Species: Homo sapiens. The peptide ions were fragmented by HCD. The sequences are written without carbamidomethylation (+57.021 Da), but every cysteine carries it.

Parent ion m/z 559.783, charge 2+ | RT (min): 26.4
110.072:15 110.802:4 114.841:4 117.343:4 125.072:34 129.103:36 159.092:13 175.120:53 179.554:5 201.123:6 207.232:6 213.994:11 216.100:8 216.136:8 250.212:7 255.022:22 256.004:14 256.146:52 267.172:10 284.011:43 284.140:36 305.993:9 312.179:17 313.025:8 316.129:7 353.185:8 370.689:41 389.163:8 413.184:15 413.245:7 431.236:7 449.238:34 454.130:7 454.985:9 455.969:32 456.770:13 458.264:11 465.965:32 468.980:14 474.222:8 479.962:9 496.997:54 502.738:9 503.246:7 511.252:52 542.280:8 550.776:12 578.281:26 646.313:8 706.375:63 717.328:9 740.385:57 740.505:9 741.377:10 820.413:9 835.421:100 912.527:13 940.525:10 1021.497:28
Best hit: PWEKEHHR (0.99)
PTMs: none | Theoretical neutral mass: 1117.5417 Da | Share of listed intensity explained: 46% | Protein match: Protein PIMREG (PIMREG, Q9BSJ6) | Order not shown by the fragments: none
Annotation: imm. H at 110.07, imm. W at 159.09, y_1 at 175.12, a_2 at 256.15, b_2 at 284.14, y_2 at 312.18, internal WE at 316.13, b_3 at 413.18, y_3 at 449.24, y_7-NH3 2+ at 502.74, y_7 2+ at 511.25, parent-H2O 2+ at 550.78, y_4 at 578.28, y_5 at 706.38, y_6 at 835.42, y_7 at 1021.50